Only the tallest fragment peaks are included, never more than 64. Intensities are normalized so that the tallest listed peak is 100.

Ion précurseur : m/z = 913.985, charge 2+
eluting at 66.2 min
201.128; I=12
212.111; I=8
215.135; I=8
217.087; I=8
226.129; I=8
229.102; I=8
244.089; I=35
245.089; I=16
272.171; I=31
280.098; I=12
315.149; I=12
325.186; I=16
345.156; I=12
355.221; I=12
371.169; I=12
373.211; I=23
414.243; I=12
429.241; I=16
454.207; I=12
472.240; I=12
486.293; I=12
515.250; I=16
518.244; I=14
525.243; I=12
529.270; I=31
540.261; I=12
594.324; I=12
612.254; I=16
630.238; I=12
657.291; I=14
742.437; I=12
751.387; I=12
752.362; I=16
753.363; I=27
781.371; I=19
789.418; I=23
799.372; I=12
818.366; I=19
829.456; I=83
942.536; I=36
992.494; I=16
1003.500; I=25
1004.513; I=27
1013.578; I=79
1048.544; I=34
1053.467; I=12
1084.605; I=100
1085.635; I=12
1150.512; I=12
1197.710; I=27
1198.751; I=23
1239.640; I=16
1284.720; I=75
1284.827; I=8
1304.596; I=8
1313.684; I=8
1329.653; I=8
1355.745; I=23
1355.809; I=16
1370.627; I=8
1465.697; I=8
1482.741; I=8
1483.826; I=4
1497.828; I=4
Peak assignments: y2 +PR 272.171, y7 829.456, y8 +I 942.536, y9 +A 1013.578, y10 +A 1084.605, y11 +L 1197.710, y12 +S 1284.720, y13 +A 1355.745, y14 +Q 1483.826, b6-H2O 612.254
Proposed sequence: EVDQASLAAISQQLTPR
Estimated confidence: 99%
Mods: none
Calculated monoisotopic mass: 1825.9534 Da
Share of listed intensity explained: 38%
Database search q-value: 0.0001
Precursor neutral mass: 1825.955 Da
Residues the ladder does not order: E1-D3, S11-T15, P16-R17

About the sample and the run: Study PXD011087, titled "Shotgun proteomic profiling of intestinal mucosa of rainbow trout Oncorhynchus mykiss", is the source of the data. The sample derives from Oncorhynchus mykiss. The sample was digested using trypsin. Instrument used: TripleTOF 5600.